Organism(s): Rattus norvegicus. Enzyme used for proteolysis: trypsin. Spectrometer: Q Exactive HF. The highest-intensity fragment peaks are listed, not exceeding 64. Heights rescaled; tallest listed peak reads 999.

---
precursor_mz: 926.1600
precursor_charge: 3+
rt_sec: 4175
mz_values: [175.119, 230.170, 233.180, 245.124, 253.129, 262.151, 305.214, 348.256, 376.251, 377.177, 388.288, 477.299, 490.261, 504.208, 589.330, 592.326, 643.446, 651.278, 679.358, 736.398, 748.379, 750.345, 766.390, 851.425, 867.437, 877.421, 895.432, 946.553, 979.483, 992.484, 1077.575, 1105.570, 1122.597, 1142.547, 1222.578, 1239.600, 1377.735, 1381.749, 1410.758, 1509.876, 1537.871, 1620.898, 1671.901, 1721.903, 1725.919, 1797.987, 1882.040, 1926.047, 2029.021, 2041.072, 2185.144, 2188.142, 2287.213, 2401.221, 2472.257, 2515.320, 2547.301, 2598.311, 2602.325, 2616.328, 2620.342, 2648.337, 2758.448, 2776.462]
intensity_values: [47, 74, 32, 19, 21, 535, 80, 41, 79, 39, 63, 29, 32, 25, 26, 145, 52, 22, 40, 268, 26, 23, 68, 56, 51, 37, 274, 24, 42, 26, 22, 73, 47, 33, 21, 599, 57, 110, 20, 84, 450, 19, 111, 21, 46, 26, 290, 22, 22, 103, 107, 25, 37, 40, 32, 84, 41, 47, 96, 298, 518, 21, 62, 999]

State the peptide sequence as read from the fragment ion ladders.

Taking the precursor at m/z 926.1600 with its charge of 3+, we get a neutral mass of 2775.458 Da.

With water plus a proton (19.018) as the starting point, the y ladder from the C-terminus reads:
y1 175.119: +156.101 = R
y2 262.151: +87.032 = S
y3 377.177: +115.026 = D
y4 490.261: +113.084 = L/I
y5 589.330: +99.069 = V
y6 736.398: +147.068 = F
y7 851.425: +115.027 = D
y8 979.483: +128.058 = Q
y9 1142.547: +163.064 = Y
y10 1239.600: +97.053 = P
y11 1671.901: +432.301 = K(+304.21)
y13 1882.040: +210.139 = perhaps L/I + P (order unknown)
y ion 2185.144: +303.104 = an unassigned stretch
y ion 2401.221: +216.077 = perhaps D + T, or E + S (order unknown)
Last y -> MH+ (whole peptide): 375.24 = A with the terminal +304.21

b series, reading in from the N-terminus, initial value a proton (1.007):
b1 376.251: +375.244 = A with the terminal +304.21
b2 477.299: +101.048 = T
b3 592.326: +115.027 = D
b4 679.358: +87.032 = S
b5 766.390: +87.032 = S
b6 895.432: +129.042 = E
b7 992.484: +97.052 = P
b8 1105.570: +113.086 = L/I
b9 1537.871: +432.301 = K(+304.21)
b11 1797.987: +260.116 = perhaps L/I + M(+15.99), or P + Y (order unknown)
b12 1926.047: +128.060 = Q
b13 2041.072: +115.025 = D
b14 2188.142: +147.070 = F
b15 2287.213: +99.071 = V
b17 2515.320: +228.107 = perhaps D + L/I, or E + V, or M + P (order unknown)
Whole peptide (MH+, less water) minus the last b ion: 243.13 = perhaps R + S (order unknown)

Match: [TMTpro]-ATDSSEPLK[TMTpro]PYQDFVIDSR, calculated mass 2775.458 Da. Caveat: nothing in these steps tells L from I.

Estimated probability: 0.99
Annotation: 175.119 y1, 262.151 y2, 377.177 y3, 490.261 y4, 589.330 y5, 736.398 y6, 851.425 y7, 979.483 y8, 1142.547 y9, 1239.600 y10, 1671.901 y11, 1882.040 y13, 2185.144 y16, 2401.221 y18, 376.251 b1, 477.299 b2, 592.326 b3, 679.358 b4, 766.390 b5, 895.432 b6, 992.484 b7, 1105.570 b8, 1537.871 b9, 1797.987 b11, 1926.047 b12, 2041.072 b13, 2188.142 b14, 2287.213 b15, 2515.320 b17, 245.124 y2-NH3, 1222.578 y10-NH3, 748.379 b5-H2O, 877.421 b6-H2O, 348.256 a1, 867.437 a6, 1077.575 a8, 1509.876 a9, 2776.462 p, 504.208 PYQD internal, 643.446 PLK[TMTpro] internal, 651.278 PYQDF internal, 750.345 PYQDFV internal, 305.214 whole tag